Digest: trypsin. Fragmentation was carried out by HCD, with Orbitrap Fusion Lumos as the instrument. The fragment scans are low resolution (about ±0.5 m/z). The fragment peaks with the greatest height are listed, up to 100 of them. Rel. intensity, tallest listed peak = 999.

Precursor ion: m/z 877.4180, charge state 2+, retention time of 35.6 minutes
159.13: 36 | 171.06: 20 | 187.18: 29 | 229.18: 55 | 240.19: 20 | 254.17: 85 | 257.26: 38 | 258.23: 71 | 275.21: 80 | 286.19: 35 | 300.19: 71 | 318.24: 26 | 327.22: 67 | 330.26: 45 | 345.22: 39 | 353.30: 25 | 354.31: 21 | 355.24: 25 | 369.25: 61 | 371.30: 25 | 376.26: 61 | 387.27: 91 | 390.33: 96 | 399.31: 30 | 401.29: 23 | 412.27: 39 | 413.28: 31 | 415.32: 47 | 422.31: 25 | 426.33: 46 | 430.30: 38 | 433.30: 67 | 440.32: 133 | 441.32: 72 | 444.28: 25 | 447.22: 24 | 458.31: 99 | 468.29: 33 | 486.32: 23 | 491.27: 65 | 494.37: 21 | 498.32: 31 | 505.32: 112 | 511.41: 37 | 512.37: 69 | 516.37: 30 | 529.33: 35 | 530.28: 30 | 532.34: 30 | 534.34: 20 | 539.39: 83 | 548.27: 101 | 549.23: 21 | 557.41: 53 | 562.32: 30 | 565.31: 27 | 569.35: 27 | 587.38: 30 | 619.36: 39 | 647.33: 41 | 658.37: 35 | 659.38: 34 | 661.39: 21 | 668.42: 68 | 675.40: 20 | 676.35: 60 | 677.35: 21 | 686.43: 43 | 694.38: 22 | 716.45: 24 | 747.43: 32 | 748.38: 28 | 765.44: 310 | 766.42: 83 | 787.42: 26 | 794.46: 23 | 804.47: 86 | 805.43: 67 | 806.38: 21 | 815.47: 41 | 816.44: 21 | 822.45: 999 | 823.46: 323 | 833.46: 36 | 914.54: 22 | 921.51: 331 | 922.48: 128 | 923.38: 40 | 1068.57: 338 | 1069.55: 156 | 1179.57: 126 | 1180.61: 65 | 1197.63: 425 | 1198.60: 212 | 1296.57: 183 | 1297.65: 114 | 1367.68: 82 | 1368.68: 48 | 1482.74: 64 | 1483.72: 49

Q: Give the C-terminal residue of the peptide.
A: K, that is, lysine.

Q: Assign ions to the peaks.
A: 275.21 [y2] | 390.33 [y3] | 505.32 [y4] | 765.44 [y6] | 822.45 [y7] | 921.51 [y8] | 1068.57 [y9] | 1197.63 [y10] | 1296.57 [y11] | 1367.68 [y12] | 1482.74 [y13] | 159.13 [b2] | 387.27 [b4] | 458.31 [b5] | 557.41 [b6] | 686.43 [b7] | 833.46 [b8] | 257.26 [y2-H2O] | 258.23 [y2-NH3] | 747.43 [y6-H2O] | 804.47 [y7-H2O] | 1179.57 [y10-H2O] | 254.17 [b3-H2O] | 369.25 [b4-H2O] | 440.32 [b5-H2O] | 539.39 [b6-H2O] | 815.47 [b8-H2O] | 914.54 [b9-H2O] | 430.30 [a5] | 529.33 [a6] | 658.37 [a7] | 766.42 [y6+i] | 816.44 [b8-H2O+i] | 823.46 [y7+i] | 922.48 [y8+i] | 1069.55 [y9+i] | 1198.60 [y10+i] | 1297.65 [y11+i] | 1368.68 [y12+i] | 1483.72 [y13+i]

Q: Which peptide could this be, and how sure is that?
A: GTLDAVEFVGPYDDQK
Conf.: 0.99
Alternatives: none close

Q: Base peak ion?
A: That peak, m/z 822.45, is y7: the last 7 residues (GPYDDQK), charge 1+.

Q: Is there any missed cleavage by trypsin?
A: No missed sites.

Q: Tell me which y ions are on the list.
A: y2, y3, y4, y6, y7, y8, y9, y10, y11, y12 and y13.

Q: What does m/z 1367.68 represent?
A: The signal at m/z 1367.68 corresponds to y12, namely the last 12 residues (AVEFVGPYDDQK), charge 1+.